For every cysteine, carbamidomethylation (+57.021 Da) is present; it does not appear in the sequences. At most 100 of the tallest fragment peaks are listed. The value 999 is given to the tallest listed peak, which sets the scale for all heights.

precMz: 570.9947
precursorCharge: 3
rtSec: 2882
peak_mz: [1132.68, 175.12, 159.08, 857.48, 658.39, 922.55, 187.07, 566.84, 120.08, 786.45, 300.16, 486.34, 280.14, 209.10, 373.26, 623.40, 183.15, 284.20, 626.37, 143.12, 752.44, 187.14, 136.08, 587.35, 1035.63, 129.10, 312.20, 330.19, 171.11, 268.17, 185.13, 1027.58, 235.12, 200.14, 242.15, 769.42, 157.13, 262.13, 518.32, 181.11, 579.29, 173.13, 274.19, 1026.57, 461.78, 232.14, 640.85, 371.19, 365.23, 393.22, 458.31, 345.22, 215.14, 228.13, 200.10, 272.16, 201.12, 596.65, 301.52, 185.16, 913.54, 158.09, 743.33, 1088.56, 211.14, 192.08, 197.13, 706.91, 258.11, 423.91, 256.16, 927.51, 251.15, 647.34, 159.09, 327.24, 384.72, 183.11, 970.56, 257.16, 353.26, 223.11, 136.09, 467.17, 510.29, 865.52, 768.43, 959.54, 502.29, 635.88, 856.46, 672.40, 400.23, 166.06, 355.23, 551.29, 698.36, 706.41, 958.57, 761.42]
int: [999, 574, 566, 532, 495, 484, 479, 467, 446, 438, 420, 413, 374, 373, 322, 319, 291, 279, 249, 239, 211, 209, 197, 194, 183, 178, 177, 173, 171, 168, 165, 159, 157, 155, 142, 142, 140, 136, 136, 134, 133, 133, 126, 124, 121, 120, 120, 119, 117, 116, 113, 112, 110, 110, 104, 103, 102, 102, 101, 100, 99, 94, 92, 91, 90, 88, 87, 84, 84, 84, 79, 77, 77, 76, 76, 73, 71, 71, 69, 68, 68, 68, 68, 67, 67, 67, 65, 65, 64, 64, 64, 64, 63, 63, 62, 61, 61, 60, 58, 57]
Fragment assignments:
175.12 → y(1) +R
274.19 → y(2) +V
373.26 → y(3) +V
486.34 → y(4) +L
623.40 → y(5) +H
312.20 → y(5)^2
752.44 → y(6) +E
865.52 → y(7) +L
922.55 → y(8) +G
461.78 → y(8)^2
1035.63 → y(9) +L
518.32 → y(9)^2
1132.68 → y(10) +P
566.84 → y(10)^2
706.41 → y(13)^2 +AAH
187.07 → b(2) +DA
300.16 → b(3) +L
371.19 → b(4) +A
579.29 → b(6) +AH
959.54 → b(10)
158.09 → y(1)-NH3
257.16 → y(2)-NH3
626.37 → y(11)-H2O^2
159.08 → a(2)
272.16 → a(3)
551.29 → a(6)
157.13 → internal-AL-CO
181.11 → internal-AH-CO
183.15 → internal-PL-CO
185.13 → internal-AL
209.10 → internal-AH
211.14 → internal-PL
235.12 → internal-HP
251.15 → internal-HL
256.16 → internal-ALA
268.17 → internal-PLG
280.14 → internal-AAH
393.22 → internal-LAAH
510.29 → internal-PLGLE
706.91 → y(13)^2+i
Leading candidate: DALAAHPLGLEHLVVR
Match confidence: 99%
PTMs: none; Calculated monoisotopic mass: 1709.9577 Da; Precursor mass error: +2.7 ppm; Backbone bonds with an ion: 13 of 15; Neutral mass: 1709.962 Da; Order not fixed by the main ion series: D1-A2, A5-H6
Likely interfering peptide: LGLAQAELLGR/2 at m/z 570.84, with b(2) 171.11, y(2) 232.14, b(3) 284.20, y(3) 345.22, b(4) 355.23, y(4) 458.31, y(5) 587.35, y(6) 658.39, y(7) 786.45, y(8) 857.48

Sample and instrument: Sample: Streptomyces peucetius subsp. caesius. The sample was digested using trypsin. Instrument = Q Exactive HF; fragmentation = HCD.